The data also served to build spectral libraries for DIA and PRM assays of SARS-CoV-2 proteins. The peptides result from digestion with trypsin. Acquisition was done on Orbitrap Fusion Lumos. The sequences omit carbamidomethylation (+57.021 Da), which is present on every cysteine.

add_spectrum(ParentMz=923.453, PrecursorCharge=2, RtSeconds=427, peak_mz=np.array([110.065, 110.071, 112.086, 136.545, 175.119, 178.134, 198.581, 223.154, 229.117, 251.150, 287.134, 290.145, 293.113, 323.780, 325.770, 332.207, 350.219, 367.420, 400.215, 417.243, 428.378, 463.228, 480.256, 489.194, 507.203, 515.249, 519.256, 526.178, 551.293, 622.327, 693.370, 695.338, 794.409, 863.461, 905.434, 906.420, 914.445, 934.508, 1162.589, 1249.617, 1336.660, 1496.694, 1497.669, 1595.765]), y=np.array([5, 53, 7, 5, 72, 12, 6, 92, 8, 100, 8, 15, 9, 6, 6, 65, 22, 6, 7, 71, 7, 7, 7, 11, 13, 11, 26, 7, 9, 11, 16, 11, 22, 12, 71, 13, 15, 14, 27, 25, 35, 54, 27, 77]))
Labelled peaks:
immonium H 110.071
immonium R-NH3 112.086
y1 175.119
a2 223.154
b2 251.150
b3-H2O 332.207
b3 350.219
y4-NH3 463.228
y4 480.256
y5 551.293
y6 622.327
y7 693.370
y9 863.461
p-H2O++ 914.445
y10 934.508
y13 1162.589
y14 1249.617
y15 1336.660
y16 1496.694
y17 1595.765
Candidate sequences:
1. HLVCSSGGNAGIAAAYAAR	almost certain, 99%
Theoretical neutral mass: 1844.8952 Da | Matched intensity: 65% | Bond coverage: 12 of 18 | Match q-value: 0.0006 | Neutral mass: 1844.891 Da | Residues the ladder does not order: H1-L2, G7-N9, G11-I12, Y16-A18